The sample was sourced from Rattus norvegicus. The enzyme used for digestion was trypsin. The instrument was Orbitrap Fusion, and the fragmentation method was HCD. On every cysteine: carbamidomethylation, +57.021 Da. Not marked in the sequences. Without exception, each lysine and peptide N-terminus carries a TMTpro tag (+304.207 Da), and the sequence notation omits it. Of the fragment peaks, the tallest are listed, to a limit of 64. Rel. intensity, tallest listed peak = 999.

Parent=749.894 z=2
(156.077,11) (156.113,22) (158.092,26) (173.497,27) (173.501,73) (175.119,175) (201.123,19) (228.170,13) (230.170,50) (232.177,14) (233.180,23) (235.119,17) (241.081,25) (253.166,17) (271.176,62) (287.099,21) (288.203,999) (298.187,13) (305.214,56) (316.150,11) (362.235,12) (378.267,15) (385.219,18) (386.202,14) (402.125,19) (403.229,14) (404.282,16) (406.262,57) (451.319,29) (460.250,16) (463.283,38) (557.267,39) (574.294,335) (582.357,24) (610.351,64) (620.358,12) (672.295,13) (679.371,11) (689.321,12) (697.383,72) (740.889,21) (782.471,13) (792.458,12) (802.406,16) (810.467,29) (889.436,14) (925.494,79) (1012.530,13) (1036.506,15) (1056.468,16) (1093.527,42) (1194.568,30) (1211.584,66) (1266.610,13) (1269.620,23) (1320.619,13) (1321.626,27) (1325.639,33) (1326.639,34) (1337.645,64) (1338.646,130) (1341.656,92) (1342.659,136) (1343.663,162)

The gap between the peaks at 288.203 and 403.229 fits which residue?
The observed gap, 115.026, agrees with the residue mass of aspartate (D), 115.027.

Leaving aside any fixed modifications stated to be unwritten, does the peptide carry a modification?
No, none.

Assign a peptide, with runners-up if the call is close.
TGFSLDNGDLR (very strong)

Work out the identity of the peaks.
y1-NH3 = 158.092, y1 = 175.119, internal SL = 201.123, y2-NH3 = 271.176, internal DNG = 287.099, y2 = 288.203, whole tag = 305.214, internal SLD = 316.150, a1 = 378.267, y3-H2O = 385.219, y3-NH3 = 386.202, internal DNGD = 402.125, y3 = 403.229, b1 = 406.262, y4 = 460.250, b2 = 463.283, y5-NH3 = 557.267, y5 = 574.294, a3 = 582.357, b3 = 610.351, y6-NH3 = 672.295, b4-H2O = 679.371, y6 = 689.321, b4 = 697.383, precursor-H2O 2+ = 740.889, a5 = 782.471, b5-H2O = 792.458, y7 = 802.406, b5 = 810.467, y8 = 889.436, b6 = 925.494, y9 = 1036.506, y10 = 1093.527, b9-NH3 = 1194.568, b9 = 1211.584